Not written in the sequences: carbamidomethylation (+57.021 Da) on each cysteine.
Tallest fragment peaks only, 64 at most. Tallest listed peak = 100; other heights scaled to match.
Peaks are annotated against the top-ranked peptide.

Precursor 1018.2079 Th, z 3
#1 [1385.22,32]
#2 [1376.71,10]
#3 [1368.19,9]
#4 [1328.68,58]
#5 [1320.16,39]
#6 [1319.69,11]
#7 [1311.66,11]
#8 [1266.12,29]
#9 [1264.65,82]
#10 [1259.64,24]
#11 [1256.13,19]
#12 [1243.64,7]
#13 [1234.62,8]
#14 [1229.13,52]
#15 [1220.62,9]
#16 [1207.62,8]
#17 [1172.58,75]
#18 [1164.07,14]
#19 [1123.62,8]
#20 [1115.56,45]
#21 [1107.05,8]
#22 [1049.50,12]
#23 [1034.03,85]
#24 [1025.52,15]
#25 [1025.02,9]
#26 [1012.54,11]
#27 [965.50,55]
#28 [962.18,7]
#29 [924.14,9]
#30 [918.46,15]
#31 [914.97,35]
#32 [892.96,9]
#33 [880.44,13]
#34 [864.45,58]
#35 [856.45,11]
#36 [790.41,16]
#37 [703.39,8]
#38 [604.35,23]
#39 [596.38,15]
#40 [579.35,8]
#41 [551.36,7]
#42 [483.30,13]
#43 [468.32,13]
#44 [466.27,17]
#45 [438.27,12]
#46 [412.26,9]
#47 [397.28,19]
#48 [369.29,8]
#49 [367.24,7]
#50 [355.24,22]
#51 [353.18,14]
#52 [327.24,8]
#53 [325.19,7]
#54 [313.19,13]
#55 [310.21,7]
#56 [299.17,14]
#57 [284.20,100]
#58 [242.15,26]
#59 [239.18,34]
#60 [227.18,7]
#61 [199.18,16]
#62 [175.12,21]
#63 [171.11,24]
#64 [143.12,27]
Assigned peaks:
b3: 284.20
y18++: 1034.03
y22++: 1264.65
y20++: 1172.58
y15++: 864.45
y23++: 1328.68
y17++: 965.50
y21++: 1229.13
y19++: 1115.56
y23-NH3++: 1320.16
y16++: 914.97
y24++: 1385.22
a2: 143.12
internal IQ: 242.15
y11: 1259.64
b2: 171.11
y5: 604.35
internal IIQ: 355.24
y1: 175.12
y22-NH3++: 1256.13
b4: 397.28
internal LI-CO: 199.18
y7: 790.41
b6: 596.38
y18-NH3++: 1025.52
y8: 918.46
y20-NH3++: 1164.07
internal ALN: 299.17
internal LIIQ: 468.32
internal IQA: 313.19
y9: 1049.50
prec-NH3+++: 1012.54
y24-NH3++: 1376.71
y21-NH3++: 1220.62
y18-H2O++: 1025.02
b13-NH3++: 703.39
y19-NH3++: 1107.05
a4: 369.29
b6-NH3: 579.35
b10: 1123.62
internal LI: 227.18
Peptide matches:
* GLIIQALNYHTTPSRQPLMQGEQTSIR, very strong
Modifications: none
Calculated mass: 3051.5924 Da
Precursor mass error: +3.1 ppm
Matched intensity: 81%
Bond coverage: 17 of 26
Source protein: Kelch-like protein 34 (KLHL34, Q8N239)
Protein positions: 250-276
Taxon: Homo sapiens
Residues the ladder does not order: G1-L2, P13-Q16, P17-L18, G21-E22, Q23-I26

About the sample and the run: This sample is of Homo sapiens origin. Peptides were generated by digestion with trypsin. Tandem mass spectra were obtained by HCD.